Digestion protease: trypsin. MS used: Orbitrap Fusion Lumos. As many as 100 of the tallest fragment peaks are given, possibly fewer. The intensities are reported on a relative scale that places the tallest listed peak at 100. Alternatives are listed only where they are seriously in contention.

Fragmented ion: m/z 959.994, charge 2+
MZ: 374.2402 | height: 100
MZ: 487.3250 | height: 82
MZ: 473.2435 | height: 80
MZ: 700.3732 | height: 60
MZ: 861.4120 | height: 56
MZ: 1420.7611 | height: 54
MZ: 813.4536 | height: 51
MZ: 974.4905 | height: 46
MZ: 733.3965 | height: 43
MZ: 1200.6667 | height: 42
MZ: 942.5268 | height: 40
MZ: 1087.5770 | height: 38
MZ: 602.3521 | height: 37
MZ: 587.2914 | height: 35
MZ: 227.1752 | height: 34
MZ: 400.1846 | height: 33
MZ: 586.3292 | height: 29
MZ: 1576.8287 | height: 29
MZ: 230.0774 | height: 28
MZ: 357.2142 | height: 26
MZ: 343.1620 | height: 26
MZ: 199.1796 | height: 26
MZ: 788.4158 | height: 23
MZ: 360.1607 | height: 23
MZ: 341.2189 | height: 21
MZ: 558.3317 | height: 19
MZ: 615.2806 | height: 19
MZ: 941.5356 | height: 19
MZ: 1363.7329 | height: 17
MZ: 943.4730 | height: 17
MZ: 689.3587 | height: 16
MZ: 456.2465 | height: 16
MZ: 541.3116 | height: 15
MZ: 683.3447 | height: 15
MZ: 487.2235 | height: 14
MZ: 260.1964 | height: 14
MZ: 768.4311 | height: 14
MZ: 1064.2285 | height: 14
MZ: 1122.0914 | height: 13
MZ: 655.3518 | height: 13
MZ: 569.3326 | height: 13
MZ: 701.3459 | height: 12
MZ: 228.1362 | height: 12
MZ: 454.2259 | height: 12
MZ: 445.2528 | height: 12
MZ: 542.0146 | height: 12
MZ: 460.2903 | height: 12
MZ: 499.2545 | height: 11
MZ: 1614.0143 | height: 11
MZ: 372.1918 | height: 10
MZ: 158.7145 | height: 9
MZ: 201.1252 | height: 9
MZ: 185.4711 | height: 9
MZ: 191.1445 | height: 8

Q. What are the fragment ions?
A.
230.0774	b2
343.1620	b3
372.1918	a4
400.1846	b4
460.2903	y4
499.2545	b5
689.3587	y6
861.4120	y8
974.4905	y9
1087.5770	y10
1200.6667	y11
1363.7329	y12
1420.7611	y13
1576.8287	y15

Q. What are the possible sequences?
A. {"NDLGVGYLLIGDNDNAKK": "99%"}

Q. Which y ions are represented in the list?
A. y4, y6, y8, y9, y10, y11, y12, y13 and y15.

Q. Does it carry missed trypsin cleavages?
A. Missed after K17; count 1.

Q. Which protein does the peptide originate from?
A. Aspartyl/asparaginyl beta-hydroxylase (ASPH, Q12797), residues 458 to 475.

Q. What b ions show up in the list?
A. b2, b3, b4 and b5.